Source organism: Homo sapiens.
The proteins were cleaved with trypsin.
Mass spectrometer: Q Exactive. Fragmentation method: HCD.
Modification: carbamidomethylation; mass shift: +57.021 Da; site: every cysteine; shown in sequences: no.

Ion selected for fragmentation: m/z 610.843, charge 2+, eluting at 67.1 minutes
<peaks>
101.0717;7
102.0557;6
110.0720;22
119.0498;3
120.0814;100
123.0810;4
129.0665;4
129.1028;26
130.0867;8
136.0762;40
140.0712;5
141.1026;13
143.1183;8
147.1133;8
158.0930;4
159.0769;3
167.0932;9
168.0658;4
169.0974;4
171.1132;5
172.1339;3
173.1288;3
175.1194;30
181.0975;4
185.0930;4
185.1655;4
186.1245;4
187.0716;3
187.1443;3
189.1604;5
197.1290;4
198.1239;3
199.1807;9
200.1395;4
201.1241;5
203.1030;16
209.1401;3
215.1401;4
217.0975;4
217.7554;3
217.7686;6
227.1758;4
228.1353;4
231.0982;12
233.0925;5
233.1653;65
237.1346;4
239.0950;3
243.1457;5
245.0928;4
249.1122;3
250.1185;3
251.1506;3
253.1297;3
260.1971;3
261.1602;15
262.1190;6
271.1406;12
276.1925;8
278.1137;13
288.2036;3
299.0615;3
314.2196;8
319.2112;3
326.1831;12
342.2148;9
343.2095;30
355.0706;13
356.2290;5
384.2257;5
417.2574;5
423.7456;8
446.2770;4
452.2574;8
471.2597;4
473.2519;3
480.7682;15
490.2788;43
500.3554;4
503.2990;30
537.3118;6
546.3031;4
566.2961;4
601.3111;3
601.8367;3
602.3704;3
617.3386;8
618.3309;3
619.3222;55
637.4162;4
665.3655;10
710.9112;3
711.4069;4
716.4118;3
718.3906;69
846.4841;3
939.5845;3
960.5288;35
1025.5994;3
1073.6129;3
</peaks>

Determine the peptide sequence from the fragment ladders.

In neutral form, the 2+ precursor at m/z 610.843 has a mass of 1219.671 Da.

Starting from water plus a proton (19.018), the y series reads from the C-terminus:
y1 175.1194: +156.1016 = R
y3 343.2095: +168.0901 = a gap consistent with A + P
y4 490.2788: +147.0693 = F
y5 619.3222: +129.0434 = E
y6 718.3906: +99.0684 = V
y? 960.5288: +242.1382 = a gap consistent with E + L/I, or K + N
y? 1073.6129: +113.0841 = L/I
MH+ minus the last y ion: 147.07 = F

b ions in order from the N-terminus, measured from a proton (1.007):
b2 261.1602: +260.1529 = a gap consistent with F + L/I
b? 503.2990: +242.1388 = a gap consistent with E + L/I, or K + N
b? 602.3704: +99.0714 = V

So far the sequence reads FL[242.1388]VEF[168.0901]R, with masses in place of the unread parts. Each L may be isoleucine.

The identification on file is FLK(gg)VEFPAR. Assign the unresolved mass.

K(gg) weighs 242.138, for the gap of 242.1388.
PA weighs 168.090, for the gap of 168.0901.
The peptide's calculated mass is 1219.671 Da.

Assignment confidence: very strong
Peak annotations:
ion	m/z
imm(F)	120.0814
y_6	718.3906
a_2	233.1653
y_5	619.3222
y_4	490.2788
y_7	960.5288
b_3	503.2990
y_1	175.1194
y_3	343.2095
b_2	261.1602
y_7(2+)	480.7682
int PA-CO	141.1026
y_3-NH3	326.1831
int K(gg)V	342.2148
int K(gg)V-CO	314.2196
imm(E)	102.0557
y_8(2+)	537.3118
int LK(gg)	356.2290
int PA	169.0974
int K(gg)VE	471.2597
y_1-NH3	158.0930
p-H2O(2+)	601.8367
b_4	602.3704
y_8	1073.6129
int K(gg)VEF	618.3309
y_4-NH3	473.2519
y_5-H2O	601.3111